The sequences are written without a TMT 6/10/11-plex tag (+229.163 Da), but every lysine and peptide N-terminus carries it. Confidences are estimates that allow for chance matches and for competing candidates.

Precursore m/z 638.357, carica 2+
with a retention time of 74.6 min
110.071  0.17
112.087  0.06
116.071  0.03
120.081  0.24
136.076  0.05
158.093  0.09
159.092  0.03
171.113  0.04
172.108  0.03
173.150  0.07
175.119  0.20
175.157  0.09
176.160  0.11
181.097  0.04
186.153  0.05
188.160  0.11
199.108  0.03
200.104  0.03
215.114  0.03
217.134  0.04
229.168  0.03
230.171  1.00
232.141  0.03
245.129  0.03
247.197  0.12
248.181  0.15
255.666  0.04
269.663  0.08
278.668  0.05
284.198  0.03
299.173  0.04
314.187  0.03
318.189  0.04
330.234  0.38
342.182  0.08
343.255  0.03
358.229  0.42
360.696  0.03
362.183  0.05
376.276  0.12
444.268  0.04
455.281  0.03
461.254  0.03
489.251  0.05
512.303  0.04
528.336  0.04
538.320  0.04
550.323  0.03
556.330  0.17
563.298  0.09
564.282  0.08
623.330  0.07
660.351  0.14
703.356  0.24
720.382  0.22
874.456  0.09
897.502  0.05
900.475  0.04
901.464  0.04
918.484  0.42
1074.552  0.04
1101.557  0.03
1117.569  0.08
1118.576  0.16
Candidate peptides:
1. QPTPPFFGR: very high, 99%
Molecular formula: C58[13C]4H91N14[15N]O14; Monoisotopic mass: 1274.6974 Da; Intensity explained: 64%; Backbone bonds with an ion: 7 of 8; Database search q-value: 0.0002; Protein match: RNA-binding protein 14 (RBM14, Q96PK6); Protein positions: 204-212; Organism: Homo sapiens; Precursor neutral mass: 1274.699 Da
Labelled peaks:
110.071  0.17 (?)
112.087  0.06 (immonium R-NH3)
116.071  0.03 (?)
120.081  0.24 (immonium F)
136.076  0.05 (?)
158.093  0.09 (y(1)-NH3)
159.092  0.03 (?)
171.113  0.04 (internal-PT-CO)
172.108  0.03 (?)
173.150  0.07 (?)
175.119  0.20 (y(1))
175.157  0.09 (?)
176.160  0.11 (?)
181.097  0.04 (internal-PT-H2O)
186.153  0.05 (?)
188.160  0.11 (?)
199.108  0.03 (internal-PT)
200.104  0.03 (?)
215.114  0.03 (y(2)-NH3)
217.134  0.04 (internal-PF-CO)
229.168  0.03 (?)
230.171  1.00 (cleaved tag)
232.141  0.03 (y(2))
245.129  0.03 (internal-PF)
247.197  0.12 (?)
248.181  0.15 (?)
255.666  0.04 (?)
269.663  0.08 (?)
278.668  0.05 (?)
284.198  0.03 (?)
299.173  0.04 (?)
314.187  0.03 (?)
318.189  0.04 (?)
330.234  0.38 (a(1))
342.182  0.08 (internal-PPF)
343.255  0.03 (?)
358.229  0.42 (b(1))
360.696  0.03 (y(6)++)
362.183  0.05 (y(3)-NH3)
376.276  0.12 (?)
444.268  0.04 (?)
455.281  0.03 (b(2))
461.254  0.03 (?)
489.251  0.05 (internal-PPFF)
512.303  0.04 (?)
528.336  0.04 (a(3))
538.320  0.04 (b(3)-H2O)
550.323  0.03 (?)
556.330  0.17 (b(3))
563.298  0.09 (?)
564.282  0.08 (?)
623.330  0.07 (y(5))
660.351  0.14 (?)
703.356  0.24 (y(6)-NH3)
720.382  0.22 (y(6))
874.456  0.09 (?)
897.502  0.05 (b(6))
900.475  0.04 (y(8)-H2O)
901.464  0.04 (y(8)-NH3)
918.484  0.42 (y(8))
1074.552  0.04 (?)
1101.557  0.03 (?)
1117.569  0.08 (?)
1118.576  0.16 (?)

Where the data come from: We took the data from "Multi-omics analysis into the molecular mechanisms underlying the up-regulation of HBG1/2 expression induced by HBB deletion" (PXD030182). The biological source of the sample is Homo sapiens. Conditions of this sample: strain: HUDEP2; material: cells; mixed conditions: wild type and HBB knockout. Protease: trypsin. The mass spectrometer used was LTQ Orbitrap, with HCD as the fragmentation method.